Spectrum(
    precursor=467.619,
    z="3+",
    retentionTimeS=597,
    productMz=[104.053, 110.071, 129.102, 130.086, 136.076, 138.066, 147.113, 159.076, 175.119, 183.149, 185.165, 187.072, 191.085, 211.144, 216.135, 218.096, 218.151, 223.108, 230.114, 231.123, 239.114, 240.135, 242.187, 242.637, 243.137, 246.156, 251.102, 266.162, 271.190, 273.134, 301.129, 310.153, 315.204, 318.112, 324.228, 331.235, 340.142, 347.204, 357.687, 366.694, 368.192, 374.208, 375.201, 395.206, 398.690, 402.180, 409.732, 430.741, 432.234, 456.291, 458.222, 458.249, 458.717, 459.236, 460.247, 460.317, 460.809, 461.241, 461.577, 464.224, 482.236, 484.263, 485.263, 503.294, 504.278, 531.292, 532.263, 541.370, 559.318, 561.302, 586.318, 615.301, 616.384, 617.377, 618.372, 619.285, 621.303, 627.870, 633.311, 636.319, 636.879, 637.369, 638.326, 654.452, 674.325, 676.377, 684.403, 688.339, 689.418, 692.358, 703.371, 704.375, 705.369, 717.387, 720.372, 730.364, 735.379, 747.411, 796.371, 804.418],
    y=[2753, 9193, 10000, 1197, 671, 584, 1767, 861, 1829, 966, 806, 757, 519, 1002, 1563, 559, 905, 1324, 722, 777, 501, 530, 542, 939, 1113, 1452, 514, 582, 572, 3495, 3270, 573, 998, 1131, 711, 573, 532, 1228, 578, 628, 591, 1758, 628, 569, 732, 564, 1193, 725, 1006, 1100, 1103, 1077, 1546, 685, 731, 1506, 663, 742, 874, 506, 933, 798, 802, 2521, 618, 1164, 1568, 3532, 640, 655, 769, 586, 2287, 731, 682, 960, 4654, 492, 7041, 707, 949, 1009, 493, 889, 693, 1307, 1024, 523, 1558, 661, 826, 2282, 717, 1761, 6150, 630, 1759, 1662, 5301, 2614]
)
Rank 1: KHTDHKIPIIAK - high, 99%
Molecular formula: C64H109N19O16 | Backbone bonds with an ion: 9 of 11 | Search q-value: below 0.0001 | From protein: Pyruvate kinase (Celly_1256, F0RGQ5) | Location: 211-222 | Measured neutral mass: 1399.835 Da | Order not shown by the fragments: T3-D4, P8-I9
Fragment matches: 147.113 (y_1+); 218.151 (y_2+); 331.235 (y_3+); 541.370 (y_5+); 271.190 (y_5++); 654.452 (y_6+); 636.879 (y_11++); 266.162 (b_2+); 482.236 (b_4+); 310.153 (b_5++); 430.741 (b_7++); 627.870 (b_11++); 129.102 (y_1-H2O+); 130.086 (y_1-NH3+); 464.224 (b_4-H2O+); 730.364 (b_6-NH3+); 110.071 (immonium H)
Apparently also in the isolation window: DAMLKEAR [z=2] - 175.119 (y_1+); 187.072 (b_2+); 246.156 (y_2+); 318.112 (b_3+); 375.201 (y_3+); 503.294 (y_4+); 688.339 (b_6+)

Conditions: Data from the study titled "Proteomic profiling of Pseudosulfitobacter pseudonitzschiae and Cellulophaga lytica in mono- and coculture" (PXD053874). Species listed for the study: Cellulophaga lytica and Pseudosulfitobacter pseudonitzschiae. Sample conditions: material: cells from agar colonies; medium: RMAR agar (1.2% agar). Protease used: trypsin. These are HCD spectra acquired on Orbitrap Exploris 480.